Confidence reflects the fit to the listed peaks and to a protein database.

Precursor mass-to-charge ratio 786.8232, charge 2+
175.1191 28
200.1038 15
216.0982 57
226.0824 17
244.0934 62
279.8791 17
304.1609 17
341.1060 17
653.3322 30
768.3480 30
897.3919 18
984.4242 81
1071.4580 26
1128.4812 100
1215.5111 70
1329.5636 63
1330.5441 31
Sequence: NENSGSSEDSYVER
P(correct): 99%
Monoisotopic mass: 1571.6336 Da | Matched intensity: 91% | From protein: Golgin candidate 6 (A0A3Q7IQD1) | Protein positions: 17-30 | Taxon: Solanum lycopersicum
Marked peaks:
  175.1191 y1
  304.1609 y2
  653.3322 y5
  768.3480 y6
  897.3919 y7
  984.4242 y8
  1071.4580 y9
  1128.4812 y10
  1215.5111 y11
  1329.5636 y12
  244.0934 b2
  226.0824 b2-H2O
  341.1060 b3-NH3
  216.0982 a2

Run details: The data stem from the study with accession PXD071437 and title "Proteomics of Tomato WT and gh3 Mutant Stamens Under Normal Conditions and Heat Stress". The sample comes from Solanum lycopersicum. Conditions of this sample: strain: Micro-Tom; material: stamens from 10 mm floral buds. Proteolysis: trypsin. The peptides were measured on Q Exactive.